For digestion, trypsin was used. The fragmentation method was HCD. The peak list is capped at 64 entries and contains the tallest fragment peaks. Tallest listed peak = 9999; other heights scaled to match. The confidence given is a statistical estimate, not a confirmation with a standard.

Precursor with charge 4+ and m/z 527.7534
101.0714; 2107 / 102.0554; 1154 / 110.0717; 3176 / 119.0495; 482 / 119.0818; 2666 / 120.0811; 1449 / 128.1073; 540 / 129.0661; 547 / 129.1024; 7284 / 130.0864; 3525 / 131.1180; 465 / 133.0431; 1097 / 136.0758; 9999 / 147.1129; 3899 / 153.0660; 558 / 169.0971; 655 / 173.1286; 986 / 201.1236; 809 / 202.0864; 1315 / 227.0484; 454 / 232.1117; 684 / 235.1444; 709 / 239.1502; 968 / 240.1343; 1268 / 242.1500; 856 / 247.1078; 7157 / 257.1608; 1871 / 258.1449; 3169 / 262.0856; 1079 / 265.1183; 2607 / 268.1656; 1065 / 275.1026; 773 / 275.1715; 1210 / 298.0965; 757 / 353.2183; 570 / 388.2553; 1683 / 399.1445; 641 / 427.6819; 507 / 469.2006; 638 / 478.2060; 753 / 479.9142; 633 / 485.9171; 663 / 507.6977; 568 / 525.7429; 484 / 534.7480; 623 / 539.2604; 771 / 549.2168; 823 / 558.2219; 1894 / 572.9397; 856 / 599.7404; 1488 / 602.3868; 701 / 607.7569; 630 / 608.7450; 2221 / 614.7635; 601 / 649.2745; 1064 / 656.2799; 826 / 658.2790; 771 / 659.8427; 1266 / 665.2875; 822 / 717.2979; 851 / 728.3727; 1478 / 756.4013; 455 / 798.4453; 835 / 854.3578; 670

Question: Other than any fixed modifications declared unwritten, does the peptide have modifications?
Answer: The answer is yes: carbamidomethylation on C5 and carbamidomethylation on C8.

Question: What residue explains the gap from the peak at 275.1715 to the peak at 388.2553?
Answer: Gap of 113.0838 observed, consistent with residue mass 113.0841 for leucine or isoleucine (L/I).

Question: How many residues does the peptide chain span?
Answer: Number of residues: 17.

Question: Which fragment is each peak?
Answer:
mz,ion
147.1129,y1 +K
275.1715,y2 +Q
388.2553,y3 +L
602.3868,y5 +TI
659.8427,y11++
728.3727,y12++ +H
485.9171,y12+++
539.2604,y13+++ +C(+57.02)
572.9397,y14+++ +T
129.1024,y1-H2O
130.0864,y1-NH3
257.1608,y2-H2O
258.1449,y2-NH3
275.1026,b2-H2O
102.0554,a1
265.1183,a2
399.1445,int TC(+57.02)H
101.0714,imm. Q
110.0717,imm. H
133.0431,imm. C(cam)
136.0758,imm. Y

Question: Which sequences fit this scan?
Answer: EYVTC(+57.02)HTC(+57.02)RSPDTILQK (0.99)